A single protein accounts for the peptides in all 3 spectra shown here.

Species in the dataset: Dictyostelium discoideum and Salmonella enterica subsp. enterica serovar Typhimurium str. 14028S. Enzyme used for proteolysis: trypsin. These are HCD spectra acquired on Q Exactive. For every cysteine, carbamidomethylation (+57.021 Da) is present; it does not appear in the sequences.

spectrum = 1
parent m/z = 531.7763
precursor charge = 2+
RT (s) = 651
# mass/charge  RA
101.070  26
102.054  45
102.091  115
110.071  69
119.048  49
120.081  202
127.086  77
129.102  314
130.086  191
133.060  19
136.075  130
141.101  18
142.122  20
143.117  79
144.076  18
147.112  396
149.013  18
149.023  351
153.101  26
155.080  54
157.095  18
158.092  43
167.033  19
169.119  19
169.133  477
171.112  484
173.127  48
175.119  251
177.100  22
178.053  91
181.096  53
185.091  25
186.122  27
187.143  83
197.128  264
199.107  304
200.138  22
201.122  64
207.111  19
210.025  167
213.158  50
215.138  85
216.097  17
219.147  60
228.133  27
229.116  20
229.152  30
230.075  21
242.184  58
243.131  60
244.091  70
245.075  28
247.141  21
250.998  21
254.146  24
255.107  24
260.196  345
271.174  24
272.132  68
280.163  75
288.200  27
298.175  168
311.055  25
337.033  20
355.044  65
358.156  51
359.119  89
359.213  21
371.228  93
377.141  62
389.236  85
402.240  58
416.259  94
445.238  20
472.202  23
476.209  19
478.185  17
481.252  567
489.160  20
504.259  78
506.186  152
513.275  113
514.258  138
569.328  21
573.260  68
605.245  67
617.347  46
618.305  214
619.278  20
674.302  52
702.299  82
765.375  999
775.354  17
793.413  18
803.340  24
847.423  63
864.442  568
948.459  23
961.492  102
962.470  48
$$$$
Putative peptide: TPVFNDEIK - very high
Fragment annotation: 765.375 y6, 864.442 y7, 481.252 y8 2+, 171.112 a2, 169.133 internal PV-CO, 147.112 y1, 260.196 y2, 129.102 y1-H2O, 199.107 b2, 197.128 internal PV, 618.305 y5, 120.081 immonium F, 130.086 y1-NH3, 298.175 b3, 506.186 internal FNDE, 961.492 y8, 371.228 y3-H2O, 359.119 internal NDE, 389.236 y3, 215.138 internal EI-CO, 504.259 y4, 280.163 b3-H2O, 847.423 y7-NH3, 377.141 internal FND, 219.147 internal VF-CO, 243.131 internal EI, 242.184 y2-H2O, 181.096 b2-H2O, 674.302 b6, 358.156 internal DEI, 102.054 immonium E, 245.075 internal DE, 472.202 internal NDEI, 230.075 internal ND, 247.141 internal VF, 445.238 b4, 476.209 internal VFND

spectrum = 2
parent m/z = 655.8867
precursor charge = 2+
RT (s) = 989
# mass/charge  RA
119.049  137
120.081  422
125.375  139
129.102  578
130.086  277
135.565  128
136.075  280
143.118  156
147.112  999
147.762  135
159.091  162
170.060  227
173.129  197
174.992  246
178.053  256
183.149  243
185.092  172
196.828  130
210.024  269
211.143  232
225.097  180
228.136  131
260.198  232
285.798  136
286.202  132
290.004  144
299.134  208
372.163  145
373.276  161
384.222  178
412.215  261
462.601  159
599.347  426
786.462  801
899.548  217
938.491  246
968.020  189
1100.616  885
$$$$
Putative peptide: IPSNIGIENIIK - very high
Fragment annotation: 147.112 y1, 1100.616 y10, 786.462 y7, 129.102 y1-H2O, 599.347 y11 2+, 130.086 y1-NH3, 412.215 b4, 938.491 b9, 183.149 a2, 260.198 y2, 211.143 b2, 899.548 y8, 299.134 internal PSN, 384.222 a4, 185.092 internal PS, 373.276 y3

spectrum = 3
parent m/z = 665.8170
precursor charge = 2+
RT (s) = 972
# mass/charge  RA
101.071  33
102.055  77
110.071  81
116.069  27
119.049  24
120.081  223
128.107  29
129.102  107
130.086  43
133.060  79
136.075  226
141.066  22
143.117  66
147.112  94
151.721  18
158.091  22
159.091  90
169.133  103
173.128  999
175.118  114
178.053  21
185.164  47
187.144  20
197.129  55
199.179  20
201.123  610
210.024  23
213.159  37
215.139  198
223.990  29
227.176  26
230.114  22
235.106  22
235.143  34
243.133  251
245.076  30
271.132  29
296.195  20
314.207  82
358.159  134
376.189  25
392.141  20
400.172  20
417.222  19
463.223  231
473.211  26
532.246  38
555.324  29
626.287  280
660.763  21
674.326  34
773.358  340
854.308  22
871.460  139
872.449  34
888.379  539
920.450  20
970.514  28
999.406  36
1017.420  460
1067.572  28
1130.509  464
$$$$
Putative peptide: SILEDFYSNSR - very high
Fragment annotation: 173.128 a2, 201.123 b2, 888.379 y7, 1130.509 y9, 1017.420 y8, 773.358 y6, 626.287 y5, 243.133 internal LE, 463.223 y4, 136.075 immonium Y, 120.081 immonium F, 215.139 internal LE-CO, 358.159 internal LED, 175.118 y1, 314.207 b3, 102.055 immonium E, 999.406 y8-H2O, 245.076 internal ED, 227.176 internal IL, 376.189 y3, 158.091 y1-NH3, 296.195 b3-H2O, 199.179 internal IL-CO, 392.141 internal EDF

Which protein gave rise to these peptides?
DOCK family protein (zizA, Q86I66, Dictyostelium discoideum).